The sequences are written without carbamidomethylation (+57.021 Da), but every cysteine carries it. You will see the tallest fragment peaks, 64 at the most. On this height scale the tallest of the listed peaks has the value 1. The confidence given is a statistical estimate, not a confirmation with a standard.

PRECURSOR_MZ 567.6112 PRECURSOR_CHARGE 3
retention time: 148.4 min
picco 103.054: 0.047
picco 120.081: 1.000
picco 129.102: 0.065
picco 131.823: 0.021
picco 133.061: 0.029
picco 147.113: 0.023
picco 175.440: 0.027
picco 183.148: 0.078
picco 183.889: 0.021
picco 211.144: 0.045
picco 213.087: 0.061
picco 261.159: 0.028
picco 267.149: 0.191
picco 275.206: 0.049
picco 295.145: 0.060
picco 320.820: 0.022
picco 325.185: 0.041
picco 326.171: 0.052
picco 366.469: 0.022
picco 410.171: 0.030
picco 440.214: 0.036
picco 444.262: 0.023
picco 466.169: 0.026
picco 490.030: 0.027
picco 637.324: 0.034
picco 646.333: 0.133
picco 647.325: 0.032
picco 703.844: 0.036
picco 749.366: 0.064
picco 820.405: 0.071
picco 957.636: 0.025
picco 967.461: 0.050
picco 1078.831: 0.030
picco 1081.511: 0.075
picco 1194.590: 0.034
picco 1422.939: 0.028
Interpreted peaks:
immonium F: 120.081
y1-H2O: 129.102
y1: 147.113
internal PL-CO: 183.148
internal PL: 211.144
internal DP: 213.087
y4 2+: 267.149
y2: 275.206
b2: 295.145
internal PLN: 325.185
internal DPL: 326.171
b3: 410.171
internal DPLN: 440.214
y11-H2O 2+: 637.324
y11 2+: 646.333
y12 2+: 703.844
y6: 749.366
y7: 820.405
y8: 967.461
y9: 1081.511
y10: 1194.590
Top hit: FFDPLNFADTEEKK 99%
Formula: C79H113N17O25; Theoretical neutral mass: 1699.8094 Da; Matched intensity: 85%; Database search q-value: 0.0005; Source protein: Chlorophyll a-b binding protein, chloroplastic (LOC112281442, A9U3M1); Position in protein: 229-242; Neutral mass: 1699.812 Da; Residues whose order the peaks leave open: D9-T10

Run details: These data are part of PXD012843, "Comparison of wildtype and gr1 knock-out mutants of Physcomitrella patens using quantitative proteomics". The material is from Physcomitrium patens. Conditions of this sample: material: protonema; treatment: high light; time: 1 h; mixed genotypes: wild type background (plastid roGFP2 sensor line) and gr1 knockout. For digestion, trypsin was used. MS/MS on Q Exactive, fragmentation by HCD.